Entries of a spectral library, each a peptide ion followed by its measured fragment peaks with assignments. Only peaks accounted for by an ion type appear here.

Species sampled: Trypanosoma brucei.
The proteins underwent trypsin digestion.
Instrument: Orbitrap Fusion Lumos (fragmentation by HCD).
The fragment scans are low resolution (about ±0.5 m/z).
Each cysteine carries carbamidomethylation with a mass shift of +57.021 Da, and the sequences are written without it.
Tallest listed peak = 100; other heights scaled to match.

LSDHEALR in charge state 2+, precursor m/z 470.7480
    110.1;50 (imm(H))
    158.0;29 (y1-NH3)
    173.2;22 (a2)
    175.1;77 (y1)
    183.1;17 (b2-H2O)
    313.2;84 (y5^2)
    341.2;21 (y3-H2O)
    359.2;50 (y3)
    370.9;52 (y6^2)
    405.4;38 (y7-H2O^2)
    414.4;100 (y7^2)
    453.2;50 (b4)
    488.3;74 (y4)
    489.4;19 (y4 isotope)
    625.4;56 (y5)
    626.4;23 (y5 isotope)
    740.4;38 (y6)
    827.4;43 (y7)
    828.4;21 (y7 isotope)
Match confidence: high, 99%

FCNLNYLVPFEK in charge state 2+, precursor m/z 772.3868
    130.2;4 (y1-NH3)
    136.1;5 (imm(Y))
    147.1;8 (y1)
    258.1;14 (y2-H2O)
    276.2;19 (y2)
    280.1;6 (a2)
    308.2;21 (b2)
    422.2;13 (b3)
    423.2;15 (y3)
    424.2;4 (y3 isotope)
    502.3;6 (y4-H2O)
    505.3;5 (y8^2)
    520.3;100 (y4)
    521.3;29 (y4 isotope)
    535.3;6 (b4)
    601.3;4 (y5-H2O)
    619.4;13 (y5)
    620.4;5 (y5 isotope)
    732.5;6 (y6)
    895.5;5 (y7)
    1009.6;5 (y8)
Match confidence: high, 99%

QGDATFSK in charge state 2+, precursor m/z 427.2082
    101.1;46 (a1)
    120.1;32 (imm(F))
    129.2;100 (y1-H2O)
    147.1;75 (y1)
    158.1;10 (a2)
    168.1;11 (b2-H2O)
    169.1;96 (b2-NH3)
    216.2;28 (y2-H2O)
    234.2;84 (y2)
    283.2;15 (b3-H2O)
    284.1;36 (b3-NH3)
    354.2;24 (b4-H2O)
    381.2;39 (y3)
    418.4;40 (precursor-H2O^2)
    455.2;11 (b5-H2O)
    456.2;12 (b5-NH3)
    482.3;36 (y4)
    553.4;21 (y5)
    707.4;10 (b7 or y7-H2O)
Match confidence: high, 99%

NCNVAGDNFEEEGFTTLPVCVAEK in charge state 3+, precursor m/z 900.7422
    258.1;10 (b2-NH3 or y2-H2O)
    275.1;29 (b2)
    329.2;6 (y3-H2O)
    347.2;14 (y3)
    372.2;6 (b3-NH3)
    389.2;25 (b3)
    390.2;6 (b3 isotope)
    428.3;8 (y4-H2O)
    446.3;11 (y4)
    471.2;7 (b4-NH3)
    488.2;30 (b4)
    489.2;9 (b4 isotope)
    542.3;8 (b5-NH3)
    559.3;13 (b5)
    606.4;21 (y5)
    607.4;7 (y5 isotope)
    731.4;6 (b7)
    802.5;100 (y7)
    803.5;45 (y7 isotope)
    845.4;7 (b8)
    915.5;17 (y8)
    916.6;9 (y8 isotope)
    992.5;8 (b9)
    1016.6;18 (y9)
    1017.6;10 (y9 isotope)
    1117.7;20 (y10)
    1118.7;13 (y10 isotope)
    1321.8;9 (y12)
Match confidence: high, 99%

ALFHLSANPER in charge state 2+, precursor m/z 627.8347
    120.2;36 (imm(F))
    157.2;28 (a2 or y1-H2O)
    175.2;59 (y1)
    185.2;38 (b2)
    384.2;19 (y3-NH3)
    441.3;27 (a4)
    462.4;66 (y8^2)
    469.3;30 (b4)
    515.3;27 (y4)
    554.4;25 (a5)
    582.4;25 (b5)
    586.4;19 (y5)
    673.4;100 (y6)
    674.4;28 (y6 isotope)
    786.5;98 (y7)
    787.5;37 (y7 isotope)
    923.6;34 (y8)
Match confidence: high, 99%

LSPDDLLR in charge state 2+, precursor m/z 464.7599
    157.2;8 (y1-H2O)
    173.2;40 (a2)
    175.2;25 (y1)
    201.2;21 (b2)
    271.2;6 (y2-NH3)
    288.2;9 (y2)
    364.9;100 (y6^2)
    401.3;37 (y3)
    402.3;7 (y3 isotope)
    413.2;5 (b4)
    510.3;4 (b5-H2O)
    516.4;53 (y4)
    517.3;13 (y4 isotope)
    631.4;88 (y5)
    632.4;28 (y5 isotope)
    711.4;4 (y6-NH3)
    728.4;77 (y6)
    729.4;33 (y6 isotope)
    815.5;15 (y7)
    816.5;6 (y7 isotope)
Match confidence: high, 99%